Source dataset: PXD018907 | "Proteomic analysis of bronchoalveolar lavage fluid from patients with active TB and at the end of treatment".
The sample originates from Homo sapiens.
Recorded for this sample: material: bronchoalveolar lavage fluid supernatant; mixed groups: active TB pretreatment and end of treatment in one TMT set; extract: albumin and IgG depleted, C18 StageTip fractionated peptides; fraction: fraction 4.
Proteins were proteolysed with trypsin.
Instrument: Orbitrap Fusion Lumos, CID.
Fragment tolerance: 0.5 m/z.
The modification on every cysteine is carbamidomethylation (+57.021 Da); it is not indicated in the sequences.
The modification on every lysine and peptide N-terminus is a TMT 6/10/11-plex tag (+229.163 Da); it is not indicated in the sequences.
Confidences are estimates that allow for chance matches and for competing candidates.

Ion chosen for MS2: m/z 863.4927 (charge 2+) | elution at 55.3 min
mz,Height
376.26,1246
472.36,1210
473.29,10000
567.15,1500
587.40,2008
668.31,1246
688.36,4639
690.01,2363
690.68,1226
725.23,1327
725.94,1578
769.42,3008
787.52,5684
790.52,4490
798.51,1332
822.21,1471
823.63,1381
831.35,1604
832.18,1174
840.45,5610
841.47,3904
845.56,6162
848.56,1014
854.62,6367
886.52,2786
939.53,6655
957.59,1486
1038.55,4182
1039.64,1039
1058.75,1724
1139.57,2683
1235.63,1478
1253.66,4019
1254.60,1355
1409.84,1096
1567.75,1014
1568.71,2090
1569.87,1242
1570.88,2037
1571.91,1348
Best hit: SYSTTAVVTNPK (99%)
Modified residues: only the fixed ones
Chemical formula: C71[13C]8H130N16[15N]2O24
Monoisotopic mass: 1724.9714 Da
Bonds covered: 10 of 11
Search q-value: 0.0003
Protein match: Transthyretin (TTR, P02766)
Protein positions: 135-146
Protein's organism: Homo sapiens
Peaks accounted for: y1 (376.26); y2 (473.29); b3 (567.15); y3 (587.40); b4 (668.31); y4 (688.36); b5 (769.42); y5 (787.52); b6 (840.45); b6 iso1 (841.47); parent-H2O^2 (854.62); y6 (886.52); b7 (939.53); y7 (957.59); b8 (1038.55); b8 iso1 (1039.64); y8 (1058.75); b9 (1139.57); b10-H2O (1235.63); b10 (1253.66); b10 iso1 (1254.60); y11 (1409.84)